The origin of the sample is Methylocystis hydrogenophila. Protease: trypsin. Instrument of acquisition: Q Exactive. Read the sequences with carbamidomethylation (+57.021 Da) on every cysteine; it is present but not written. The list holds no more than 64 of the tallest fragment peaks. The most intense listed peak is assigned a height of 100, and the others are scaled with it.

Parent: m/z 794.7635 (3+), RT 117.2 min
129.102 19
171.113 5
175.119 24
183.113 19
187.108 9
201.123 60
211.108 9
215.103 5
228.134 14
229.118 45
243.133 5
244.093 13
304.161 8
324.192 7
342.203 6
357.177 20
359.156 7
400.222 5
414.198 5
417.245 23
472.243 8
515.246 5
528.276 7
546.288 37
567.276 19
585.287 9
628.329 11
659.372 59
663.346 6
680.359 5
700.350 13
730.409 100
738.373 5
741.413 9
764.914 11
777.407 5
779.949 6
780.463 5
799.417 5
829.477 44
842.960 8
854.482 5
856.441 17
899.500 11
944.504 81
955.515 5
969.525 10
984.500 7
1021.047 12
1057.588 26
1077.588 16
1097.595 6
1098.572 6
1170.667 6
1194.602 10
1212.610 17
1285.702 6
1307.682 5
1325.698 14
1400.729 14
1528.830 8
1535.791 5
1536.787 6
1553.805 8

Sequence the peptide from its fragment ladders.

The precursor at m/z 794.7635 with charge 3+ has a neutral mass of 2381.269 Da.

y ladder (C-terminus first), start = water + proton (19.018):
y1 175.119: +156.101 = R
y2 304.161: +129.042 = E
y3 417.245: +113.084 = L/I
y4 546.288: +129.043 = E
y5 659.372: +113.084 = L/I
y6 730.409: +71.037 = A
y7 829.477: +99.068 = V
y8 944.504: +115.027 = D
y9 1057.588: +113.084 = L/I
y10 1170.667: +113.079 = L/I
y11 1285.702: +115.035 = D
y12 1400.729: +115.027 = D
y13 1528.830: +128.101 = K
The whole peptide (MH+) lies 853.45 above the last y ion, matching a stretch that the mass alone does not identify

Starting from a proton (1.007), the b series reads from the N-terminus:
b2 229.118: +228.111 = a gap (could be D + L/I, or E + V, or M + P, in either order)
b3 342.203: +113.085 = L/I
b5 585.287: +243.084 = a gap (could be D + Q, or E + N, or G + W, in either order)
b 1212.610: +627.323 = a stretch that the mass alone does not identify
b 1325.698: +113.088 = L/I
b 1553.805: +228.107 = a gap (could be D + L/I, or E + V, or M + P, in either order)

b 585.287 plus y 1528.830 differs from the neutral mass plus two protons by 269.17 = a gap (could be L/I + R, in either order)

Reading, N- to C-terminus: [gap 228.111]L[gap 243.084][gap 269.17]KDDLLDVALELER (unresolved stretches are given as masses). Read L as L or I.

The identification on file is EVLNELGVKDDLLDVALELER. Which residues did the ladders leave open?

EV weighs 228.111, for the gap of 228.111.
NE weighs 243.086, for the gap of 243.084.
LGV weighs 269.174, for the gap of 269.17.
The whole peptide comes to 2381.269 Da, against 2381.269 measured.

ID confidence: almost certain, 99%
Peak labels: 171.113: int. LG | 175.119: y1 | 187.108: int. DV-CO | 201.123: a2 | 211.108: b2-H2O | 215.103: int. DV | 228.134: int. LN | 229.118: b2 | 243.133: int. EL | 244.093: int. NE | 304.161: y2 | 324.192: b3-H2O | 342.203: b3 | 357.177: int. LNE | 359.156: int. KDD | 400.222: y3-NH3 | 414.198: int. NELG | 417.245: y3 | 472.243: int. KDDL | 528.276: y4-H2O | 546.288: y4 | 567.276: b5-H2O | 585.287: b5 | 659.372: y5 | 663.346: b12²⁺ | 680.359: b6-H2O | 730.409: y6 | 738.373: b7-NH3 | 764.914: y13²⁺ | 777.407: b14²⁺ | 829.477: y7 | 842.960: y15²⁺ | 899.500: y16²⁺ | 944.504: y8 | 955.515: y17-NH3²⁺ | 1021.047: y18²⁺ | 1057.588: y9 | 1077.588: y19²⁺ | 1170.667: y10 | 1194.602: b11-H2O | 1212.610: b11 | 1285.702: y11 | 1307.682: b12-H2O | 1325.698: b12 | 1400.729: y12 | 1528.830: y13 | 1535.791: b14-H2O | 1536.787: b14-NH3 | 1553.805: b14